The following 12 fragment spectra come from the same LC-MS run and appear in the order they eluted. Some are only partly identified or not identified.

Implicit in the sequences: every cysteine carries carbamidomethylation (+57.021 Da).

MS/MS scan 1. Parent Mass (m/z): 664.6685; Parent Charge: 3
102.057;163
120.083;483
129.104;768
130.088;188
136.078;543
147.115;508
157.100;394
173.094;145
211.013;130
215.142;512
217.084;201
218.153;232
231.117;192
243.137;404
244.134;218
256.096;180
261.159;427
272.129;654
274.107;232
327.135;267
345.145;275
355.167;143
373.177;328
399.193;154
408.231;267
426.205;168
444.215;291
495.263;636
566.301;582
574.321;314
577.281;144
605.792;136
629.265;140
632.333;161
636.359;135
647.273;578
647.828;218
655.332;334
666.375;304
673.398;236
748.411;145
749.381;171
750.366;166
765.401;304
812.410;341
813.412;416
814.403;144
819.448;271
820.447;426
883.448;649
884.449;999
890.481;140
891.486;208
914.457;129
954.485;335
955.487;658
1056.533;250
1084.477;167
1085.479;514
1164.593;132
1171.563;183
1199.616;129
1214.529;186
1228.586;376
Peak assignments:
129.104: y1-H2O
136.078: immonium Y
147.115: y1
765.401: b8
673.398: y6
218.153: y2
130.088: y1-NH3
1171.563: b11
102.057: immonium E
577.281: b11-H2O++
636.359: b7
Best candidate: VAAHTGVEYNEM(ox)VDQIAK isolated at M+1 (confidence 90%)
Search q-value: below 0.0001
Measured neutral mass: 1990.984 Da (M+1 peak)
Order taken from the database: V1-V7, Y9-E11, V13-I16

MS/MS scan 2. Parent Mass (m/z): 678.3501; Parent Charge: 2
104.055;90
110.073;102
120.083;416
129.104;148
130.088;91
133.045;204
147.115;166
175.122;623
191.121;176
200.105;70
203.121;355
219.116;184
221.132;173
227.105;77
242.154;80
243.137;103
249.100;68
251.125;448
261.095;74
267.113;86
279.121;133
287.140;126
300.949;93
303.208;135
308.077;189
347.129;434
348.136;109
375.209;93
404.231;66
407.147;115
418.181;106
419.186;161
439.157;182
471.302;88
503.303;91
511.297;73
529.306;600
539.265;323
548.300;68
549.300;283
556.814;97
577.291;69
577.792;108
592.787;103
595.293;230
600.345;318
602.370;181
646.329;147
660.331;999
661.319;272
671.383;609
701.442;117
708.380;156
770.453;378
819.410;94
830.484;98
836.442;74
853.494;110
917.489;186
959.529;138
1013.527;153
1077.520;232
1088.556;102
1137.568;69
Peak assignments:
175.122: y1
120.083: immonium F
602.370: y5
221.132: a2
959.529: y8
701.442: y6
1088.556: y9-H2O
830.484: y7
503.303: y4
104.055: immonium M
404.231: y3
Best candidate: TFM(ox)EEVVVQTR isolated at M+1 (confidence 95%)
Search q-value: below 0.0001
Measured neutral mass: 1354.686 Da (M+1 peak)
Order taken from the database: T1-M3, Q9-T10

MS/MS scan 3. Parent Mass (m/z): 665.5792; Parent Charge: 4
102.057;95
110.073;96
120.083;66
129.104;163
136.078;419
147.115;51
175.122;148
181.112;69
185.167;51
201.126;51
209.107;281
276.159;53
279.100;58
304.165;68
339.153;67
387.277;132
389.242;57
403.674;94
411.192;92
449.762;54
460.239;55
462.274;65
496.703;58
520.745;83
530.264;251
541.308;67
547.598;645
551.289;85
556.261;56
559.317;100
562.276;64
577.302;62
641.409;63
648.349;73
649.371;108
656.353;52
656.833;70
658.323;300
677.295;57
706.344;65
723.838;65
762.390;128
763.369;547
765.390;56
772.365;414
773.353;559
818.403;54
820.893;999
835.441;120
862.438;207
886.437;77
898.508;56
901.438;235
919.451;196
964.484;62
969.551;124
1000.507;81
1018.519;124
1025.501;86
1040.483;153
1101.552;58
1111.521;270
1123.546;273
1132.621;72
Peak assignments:
820.893: y14++
547.598: y14+++
772.365: y13++
901.438: b9-H2O
919.451: b9
175.122: y1
387.277: y3
1018.519: b10
835.441: y7
649.371: y5
110.073: immonium H
102.057: immonium E
411.192: int. PPTD
1000.507: b10-H2O
120.083: immonium F
723.838: y12++
706.344: b14-NH3++
964.484: y8
1101.552: y9
677.295: int. PPTDEH
818.403: b8
Best candidate: GSESVKTETVPPTDEHEADFDIVR isolated at M+1 (confidence 90%)
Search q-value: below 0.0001
Measured neutral mass: 2658.288 Da (M+1 peak)
Order taken from the database: G1-E8, T13-E15, A18-D19, F20-D21, I22-V23

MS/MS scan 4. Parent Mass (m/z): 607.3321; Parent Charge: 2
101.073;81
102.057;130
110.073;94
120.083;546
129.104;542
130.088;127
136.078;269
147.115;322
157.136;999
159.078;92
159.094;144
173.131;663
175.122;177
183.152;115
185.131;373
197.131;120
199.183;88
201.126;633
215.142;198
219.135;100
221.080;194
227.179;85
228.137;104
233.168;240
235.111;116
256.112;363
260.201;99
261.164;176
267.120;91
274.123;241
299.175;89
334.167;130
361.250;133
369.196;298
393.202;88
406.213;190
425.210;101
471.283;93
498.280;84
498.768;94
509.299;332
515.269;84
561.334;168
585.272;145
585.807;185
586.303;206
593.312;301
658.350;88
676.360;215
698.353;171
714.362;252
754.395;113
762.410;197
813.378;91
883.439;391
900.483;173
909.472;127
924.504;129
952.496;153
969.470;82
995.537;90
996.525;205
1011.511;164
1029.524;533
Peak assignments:
157.136: a2
129.104: y1-H2O
1029.524: y9
185.131: b2
147.115: y1
676.360: y6
900.483: y8
561.334: y5
1011.511: y9-H2O
361.250: y3
102.057: immonium E
130.088: y1-NH3
425.210: b4
260.201: y2
658.350: y6-H2O
515.269: y9++
Best candidate: ALEE(-h2o)IDAETLK (confidence 75%); or ALE(-h2o)EIDAETLK (confidence 10%)
Measured neutral mass: 1212.650 Da

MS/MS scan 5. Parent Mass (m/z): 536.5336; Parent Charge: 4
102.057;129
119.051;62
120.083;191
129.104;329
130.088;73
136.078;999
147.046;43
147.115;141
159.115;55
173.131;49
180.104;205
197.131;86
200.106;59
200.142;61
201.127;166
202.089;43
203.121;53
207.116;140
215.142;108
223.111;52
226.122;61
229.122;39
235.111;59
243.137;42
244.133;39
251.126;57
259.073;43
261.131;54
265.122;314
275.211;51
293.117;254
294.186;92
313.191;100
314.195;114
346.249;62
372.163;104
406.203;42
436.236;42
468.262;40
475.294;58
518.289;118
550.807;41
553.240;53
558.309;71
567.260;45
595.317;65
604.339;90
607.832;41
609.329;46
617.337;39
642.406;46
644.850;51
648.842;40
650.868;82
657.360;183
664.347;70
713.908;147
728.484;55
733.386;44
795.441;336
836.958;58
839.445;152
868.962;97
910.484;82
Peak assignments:
136.078: immonium Y
795.441: y13++
129.104: y1-H2O
265.122: a2
293.117: b2
657.360: y11++
201.127: int. DI-CO
713.908: y12++
147.115: y1
102.057: immonium E
215.142: int. EI-CO
868.962: y14++
604.339: y5
130.088: y1-NH3
346.249: y3
200.142: int. AK
475.294: y4
836.958: y14-CH4SO++
261.131: int. IM(ox)
553.240: b4
275.211: y2
733.386: y6
406.203: b3
243.137: int. EI
607.832: y10++
468.262: int. VRPD
617.337: y15+++
229.122: int. DI
Best candidate: YEIM(ox)YIVRPDIEEEAKK isolated at M+1 (confidence 99%)
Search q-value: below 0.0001
Measured neutral mass: 2142.105 Da (M+1 peak)
Order taken from the database: Y1-E2, R8-I11

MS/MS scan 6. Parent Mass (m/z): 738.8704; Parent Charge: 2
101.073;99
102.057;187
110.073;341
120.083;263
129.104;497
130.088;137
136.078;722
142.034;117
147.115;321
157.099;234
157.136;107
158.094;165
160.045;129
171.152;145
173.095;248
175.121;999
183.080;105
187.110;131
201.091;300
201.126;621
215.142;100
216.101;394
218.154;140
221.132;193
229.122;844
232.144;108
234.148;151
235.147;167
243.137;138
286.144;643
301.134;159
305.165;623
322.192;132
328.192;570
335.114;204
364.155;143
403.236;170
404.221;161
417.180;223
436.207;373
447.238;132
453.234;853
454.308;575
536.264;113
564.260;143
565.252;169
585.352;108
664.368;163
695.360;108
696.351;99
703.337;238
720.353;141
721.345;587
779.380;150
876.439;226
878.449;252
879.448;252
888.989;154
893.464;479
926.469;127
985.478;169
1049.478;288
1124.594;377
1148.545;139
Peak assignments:
229.122: b2
201.126: a2
454.308: y4
328.192: b3
129.104: y1-H2O
147.115: y1
1049.478: y9
985.478: y9-CH4SO
1148.545: y10
130.088: y1-NH3
585.352: y5
Best candidate: DIVVSM(ox)DDMPPLK isolated at M+1 (confidence 95%)
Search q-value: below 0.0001
Measured neutral mass: 1475.726 Da (M+1 peak)
Order taken from the database: D1-I2, S5-D8, P10-L12

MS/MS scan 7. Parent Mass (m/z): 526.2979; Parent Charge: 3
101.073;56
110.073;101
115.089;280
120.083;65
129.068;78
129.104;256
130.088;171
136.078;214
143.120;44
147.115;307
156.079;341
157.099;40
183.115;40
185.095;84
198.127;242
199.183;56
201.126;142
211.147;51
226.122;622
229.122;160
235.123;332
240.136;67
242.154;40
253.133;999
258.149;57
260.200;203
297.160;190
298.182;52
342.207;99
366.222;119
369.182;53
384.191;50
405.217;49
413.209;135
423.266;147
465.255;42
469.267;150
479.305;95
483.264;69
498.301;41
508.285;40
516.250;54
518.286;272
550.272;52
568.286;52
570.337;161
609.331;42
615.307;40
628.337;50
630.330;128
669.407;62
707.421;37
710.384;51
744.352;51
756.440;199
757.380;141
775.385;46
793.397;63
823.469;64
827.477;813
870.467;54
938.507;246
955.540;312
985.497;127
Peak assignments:
253.133: y2
156.079: y1
235.123: y2-H2O
757.380: b7
985.497: b9
366.222: y3
110.073: immonium H
342.207: int. LDL
479.305: y4
129.068: b2
101.073: a2
870.467: b8
628.337: b6
242.154: b3
707.421: y6
Best candidate: AGIEKEELDLLIPH (confidence 99%)
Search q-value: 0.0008
Measured neutral mass: 1575.872 Da
Cleavage: one end was not made by the enzyme
Order taken from the database: A1-G2, E4-E6

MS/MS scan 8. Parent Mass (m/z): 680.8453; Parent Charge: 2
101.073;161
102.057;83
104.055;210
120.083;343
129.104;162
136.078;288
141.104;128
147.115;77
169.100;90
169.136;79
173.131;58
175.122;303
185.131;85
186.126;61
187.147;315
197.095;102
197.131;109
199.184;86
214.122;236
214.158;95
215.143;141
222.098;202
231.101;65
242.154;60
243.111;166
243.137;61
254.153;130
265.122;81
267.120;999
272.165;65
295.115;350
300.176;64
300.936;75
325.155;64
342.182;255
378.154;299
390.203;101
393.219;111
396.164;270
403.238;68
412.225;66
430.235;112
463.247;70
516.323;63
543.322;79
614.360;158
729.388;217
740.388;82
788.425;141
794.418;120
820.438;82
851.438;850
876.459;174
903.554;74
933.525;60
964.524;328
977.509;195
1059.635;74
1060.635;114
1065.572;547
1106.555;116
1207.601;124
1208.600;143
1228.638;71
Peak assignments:
267.120: a2
851.438: y7
1065.572: y9
295.115: b2
964.524: y8
187.147: int. TI-CO
175.122: y1
378.154: b3-H2O
136.078: immonium Y
396.164: b3
104.055: immonium M
215.143: int. TI
254.153: int. TIG-H2O
794.418: y6
197.131: int. TI-H2O
265.122: int. YT
1228.638: y10
403.238: y3
272.165: int. TIG
516.323: y4
Best candidate: MYTIGDYLLDR isolated at M+1 (confidence 99%)
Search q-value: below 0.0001
Measured neutral mass: 1359.676 Da (M+1 peak)
Order taken from the database: D6-Y7, L9-D10

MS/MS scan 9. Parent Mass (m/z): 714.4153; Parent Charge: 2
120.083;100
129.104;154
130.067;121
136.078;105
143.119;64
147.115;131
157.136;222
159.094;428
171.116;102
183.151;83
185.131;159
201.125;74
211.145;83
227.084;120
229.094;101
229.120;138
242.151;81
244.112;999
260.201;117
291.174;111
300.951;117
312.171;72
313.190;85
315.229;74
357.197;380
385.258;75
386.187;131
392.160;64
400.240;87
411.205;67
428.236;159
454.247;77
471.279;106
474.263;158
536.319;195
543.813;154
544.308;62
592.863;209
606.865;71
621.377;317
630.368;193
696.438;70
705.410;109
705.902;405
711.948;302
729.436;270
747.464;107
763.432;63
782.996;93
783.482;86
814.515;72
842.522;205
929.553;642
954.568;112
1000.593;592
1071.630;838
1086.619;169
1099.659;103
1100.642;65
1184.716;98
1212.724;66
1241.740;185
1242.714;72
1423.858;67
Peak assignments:
244.112: b2
1071.630: y10
929.553: y8
1000.593: y9
159.094: immonium W
705.902: parent-NH3++
357.197: b3
621.377: y12++
729.436: y6
157.136: int. IA-CO
592.863: y11++
842.522: y7
536.319: y10++
630.368: y5
1241.740: y12
185.131: int. IA
428.236: b4
474.263: y4
129.104: y1-H2O
147.115: y1
954.568: b9
705.410: parent-H2O++
171.116: int. GI
1184.716: y11
400.240: a4
313.190: int. GIAA
242.151: int. GIA
201.125: int. SL
143.119: int. GI-CO
Best candidate: WGIAASLVRPTEK (confidence 99%)
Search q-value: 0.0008
Measured neutral mass: 1426.816 Da
Cleavage: one end was not made by the enzyme
Order taken from the database: P10-E12

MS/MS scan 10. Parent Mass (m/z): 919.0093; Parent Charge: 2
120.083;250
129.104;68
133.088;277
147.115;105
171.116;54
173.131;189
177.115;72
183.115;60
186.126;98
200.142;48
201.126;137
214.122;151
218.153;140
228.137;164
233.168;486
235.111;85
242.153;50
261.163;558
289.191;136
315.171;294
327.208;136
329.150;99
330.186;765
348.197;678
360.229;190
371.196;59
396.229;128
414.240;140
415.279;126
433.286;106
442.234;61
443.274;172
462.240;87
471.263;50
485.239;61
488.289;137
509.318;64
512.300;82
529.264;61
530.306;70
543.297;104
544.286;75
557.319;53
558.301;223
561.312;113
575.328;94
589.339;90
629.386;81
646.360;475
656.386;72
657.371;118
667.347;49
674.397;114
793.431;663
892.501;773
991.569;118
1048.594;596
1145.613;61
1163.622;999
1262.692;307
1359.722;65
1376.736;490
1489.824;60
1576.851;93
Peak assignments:
1163.622: y12
892.501: y9
330.186: b3-H2O
348.197: b3
793.431: y8
1048.594: y11
261.163: b2
1376.736: y14
233.168: a2
646.360: y7
1262.692: y13
315.171: int. SIN
120.083: immonium F
558.301: b5-NH3
360.229: y4
443.274: b4-H2O
228.137: int. IN
214.122: int. NV
414.240: int. SINV
218.153: y2
201.126: y2-NH3
488.289: y5
327.208: int. INV
289.191: y3
657.371: b6-NH3
991.569: y10
674.397: b6
147.115: y1
329.150: int. NVN(deam)
186.126: int. NV-CO
575.328: b5
1576.851: y16
589.339: y6
462.240: int. FSIN
235.111: int. FS
656.386: b6-H2O
129.104: y1-H2O
442.234: int. INVN(deam)
1145.613: y12-H2O
1489.824: y15
371.196: int. VN(deam)GV
557.319: b5-H2O
471.263: y5-NH3
200.142: y2-H2O
Best candidate: LFSINVN(deam)GVVFGTQAAAK (confidence 99%)
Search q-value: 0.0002
Measured neutral mass: 1836.004 Da
Order taken from the database: L1-F2

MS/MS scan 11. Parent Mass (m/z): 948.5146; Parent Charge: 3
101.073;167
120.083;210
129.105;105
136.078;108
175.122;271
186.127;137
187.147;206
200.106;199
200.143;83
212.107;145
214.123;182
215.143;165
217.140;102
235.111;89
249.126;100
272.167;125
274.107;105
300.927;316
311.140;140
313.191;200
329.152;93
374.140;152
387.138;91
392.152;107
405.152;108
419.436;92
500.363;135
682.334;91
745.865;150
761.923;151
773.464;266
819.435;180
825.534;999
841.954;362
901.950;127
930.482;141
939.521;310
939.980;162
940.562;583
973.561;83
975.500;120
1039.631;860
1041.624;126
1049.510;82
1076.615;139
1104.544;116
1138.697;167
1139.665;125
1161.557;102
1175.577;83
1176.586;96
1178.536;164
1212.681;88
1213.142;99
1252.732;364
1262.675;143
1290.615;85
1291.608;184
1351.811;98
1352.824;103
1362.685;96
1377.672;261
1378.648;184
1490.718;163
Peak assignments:
825.534: y7
1039.631: y9
940.562: y8
1252.732: y11
175.122: y1
120.083: immonium F
313.191: int. IAQ
200.106: int. AQ
1291.608: b11
214.123: int. VN
1138.697: y10
101.073: immonium Q
1178.536: b10
1490.718: b13
374.140: b3-H2O
745.865: b13++
186.127: int. VN-CO
500.363: y4
901.950: b16++
392.152: b3
1352.824: y12 iso1
249.126: a2
1351.811: y12
Best candidate: EFDMGNQKVEIAQVNVVDPLDVLIR isolated at M+2 (confidence 90%)
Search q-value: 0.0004
Measured neutral mass: 2842.522 Da (M+2 peak)
Order taken from the database: E1-D3, M4-E10, A12-Q13, P19-D21, V22-I24

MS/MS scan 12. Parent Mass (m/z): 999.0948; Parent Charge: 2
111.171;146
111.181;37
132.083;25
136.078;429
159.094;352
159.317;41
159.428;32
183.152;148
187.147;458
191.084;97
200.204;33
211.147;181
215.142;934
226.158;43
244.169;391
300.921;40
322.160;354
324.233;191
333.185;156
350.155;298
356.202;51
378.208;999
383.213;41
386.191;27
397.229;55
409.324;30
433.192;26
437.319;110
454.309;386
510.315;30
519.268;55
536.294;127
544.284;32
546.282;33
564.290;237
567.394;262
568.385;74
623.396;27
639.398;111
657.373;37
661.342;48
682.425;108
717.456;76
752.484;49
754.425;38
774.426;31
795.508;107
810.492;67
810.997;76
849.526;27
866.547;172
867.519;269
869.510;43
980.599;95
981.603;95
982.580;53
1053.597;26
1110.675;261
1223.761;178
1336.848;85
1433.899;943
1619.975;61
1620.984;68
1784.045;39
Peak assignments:
378.208: b3
1433.899: y13
215.142: b2
187.147: a2
136.078: immonium Y
244.169: y2
454.309: y4
322.160: int. YW-CO
159.094: immonium W
350.155: int. YW
567.394: y5
1110.675: y10
564.290: b4
324.233: int. PII
211.147: int. PI
1223.761: y11
866.547: y8
183.152: int. PI-CO
536.294: a4
639.398: int. PIILMA
437.319: int. PIIL
682.425: y6
795.508: y7
1336.848: y12
717.456: y13++
810.997: y14++ iso1
1620.984: y14 iso1
810.492: y14++
1619.975: y14
397.229: int. WPI
661.342: b5
869.510: b7-H2O
226.158: y2-H2O
546.282: b4-H2O
774.426: b6
510.315: int. WPII
849.526: y8-NH3
Best candidate: TIYWPIILMALDLPLPK (confidence 99%)
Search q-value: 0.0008
Measured neutral mass: 1996.175 Da
Cleavage: one end was not made by the enzyme
Order taken from the database: T1-I2, L8-M9, P14-L15, P16-K17

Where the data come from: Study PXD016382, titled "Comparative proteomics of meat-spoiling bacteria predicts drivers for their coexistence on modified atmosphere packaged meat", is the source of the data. Conditions of this sample: material: bacterial cells; medium: meat simulation medium; time: exponential growth phase. Proteins were subjected to digestion with trypsin. Recorded with HCD fragmentation (instrument: Q Exactive HF-X).